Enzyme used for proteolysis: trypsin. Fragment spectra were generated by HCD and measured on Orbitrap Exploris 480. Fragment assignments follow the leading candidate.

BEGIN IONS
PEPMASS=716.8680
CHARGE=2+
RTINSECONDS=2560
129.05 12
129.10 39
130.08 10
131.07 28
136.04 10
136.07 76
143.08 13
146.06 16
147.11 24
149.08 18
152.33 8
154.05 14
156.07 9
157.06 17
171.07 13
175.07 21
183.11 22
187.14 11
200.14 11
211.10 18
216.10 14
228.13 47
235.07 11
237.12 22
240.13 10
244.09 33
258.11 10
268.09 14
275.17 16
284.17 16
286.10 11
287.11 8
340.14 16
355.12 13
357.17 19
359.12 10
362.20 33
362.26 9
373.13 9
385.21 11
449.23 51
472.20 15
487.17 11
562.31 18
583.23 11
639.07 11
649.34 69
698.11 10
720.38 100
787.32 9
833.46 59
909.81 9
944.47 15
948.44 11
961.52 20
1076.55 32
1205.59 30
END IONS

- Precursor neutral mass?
  Using (m/z − 1.00728) × 2, the mass is 1431.721 Da.

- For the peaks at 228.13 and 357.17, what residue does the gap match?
  Spacing 129.04 -> glutamate (E), residue mass 129.04.

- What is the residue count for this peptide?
  Its length is 13 residues.

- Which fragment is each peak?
  147.11 (y1), 275.17 (y2), 362.20 (y3), 449.23 (y4), 562.31 (y5), 649.34 (y6), 720.38 (y7), 833.46 (y8), 961.52 (y9), 1076.55 (y10), 1205.59 (y11), 228.13 (b2), 357.17 (b3), 472.20 (b4), 129.10 (y1-H2O), 130.08 (y1-NH3), 211.10 (b2-NH3), 340.14 (b3-NH3), 583.23 (b5-NH3), 200.14 (a2), 157.06 (internal SS-H2O), 175.07 (internal SS), 216.10 (internal SQ), 244.09 (internal NE), 355.12 (internal EDQ-H2O), 373.13 (internal EDQ), 487.17 (internal NEDQ)

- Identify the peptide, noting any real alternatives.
  #1 LNEDQLASLSSQK (confidence 0.99)